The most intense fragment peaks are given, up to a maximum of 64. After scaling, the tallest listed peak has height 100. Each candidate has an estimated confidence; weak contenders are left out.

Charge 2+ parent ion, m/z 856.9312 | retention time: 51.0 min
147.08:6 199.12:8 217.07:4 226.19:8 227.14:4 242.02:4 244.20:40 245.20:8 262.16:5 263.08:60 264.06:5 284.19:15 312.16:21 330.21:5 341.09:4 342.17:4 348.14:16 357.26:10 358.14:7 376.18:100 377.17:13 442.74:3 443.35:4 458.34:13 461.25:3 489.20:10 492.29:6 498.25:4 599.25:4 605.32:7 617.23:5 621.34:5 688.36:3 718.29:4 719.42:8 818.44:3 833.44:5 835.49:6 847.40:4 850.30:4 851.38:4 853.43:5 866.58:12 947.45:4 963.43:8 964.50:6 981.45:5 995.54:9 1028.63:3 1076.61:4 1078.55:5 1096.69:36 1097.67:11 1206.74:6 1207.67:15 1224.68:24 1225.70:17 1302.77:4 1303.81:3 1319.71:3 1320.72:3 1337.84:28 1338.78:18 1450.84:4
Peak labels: 376.18 [b(3)], 263.08 [b(2)], 244.20 [y(2)], 1096.69 [y(9)], 1337.84 [y(11)], 1224.68 [y(10)], 1338.78 [y(11) isotope], 1225.70 [y(10) isotope], 348.14 [a(3)], 1207.67 [y(10)-NH3], 458.34 [y(4)], 377.17 [b(3) isotope], 866.58 [y(7)], 1097.67 [y(9) isotope], 357.26 [y(3)], 489.20 [b(4)], 995.54 [y(8)], 226.19 [y(2)-H2O], 719.42 [y(6)], 605.32 [y(5)], 1206.74 [y(10)-H2O], 147.08 [y(1)], 617.23 [b(5)], 1078.55 [y(9)-H2O], 847.40 [b(7)], 498.25 [y(8)++], 599.25 [b(5)-H2O], 1450.84 [y(12)], 718.29 [b(6)], 461.25 [a(4)], 1320.72 [y(11)-NH3], 1319.71 [y(11)-H2O]
Putative IDs:
#1 M[+15.9949]DILQTEFNFTLPK (0.99)
Mods: oxidation on M1
Molecular formula: C78H121N17O24S
Theoretical neutral mass: 1711.8491 Da
Error: -0.7 ppm
Share of listed intensity explained: 74%
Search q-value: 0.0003
Protein match: Secreted protein (Ccel_1503, B8I229)
Location: 30-43
Species: Ruminiclostridium cellulolyticum

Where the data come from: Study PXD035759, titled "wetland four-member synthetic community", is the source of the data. Sample conditions: organism: Ruminiclostridium cellulolyticum + Desulfovibrio vulgaris + Methanospirillum hungatei + Methanosaeta concilii; strain: H10 + Hildenborough + JF-1 + GP6; material: cells (quad-culture cell pellet); medium: modified VM medium with 10 g/L cellulose. Digestion: trypsin. For these measurements the instrument was LTQ Orbitrap Elite and fragmentation was done by HCD. Fragments were measured at unit resolution, so match them within 0.5 m/z.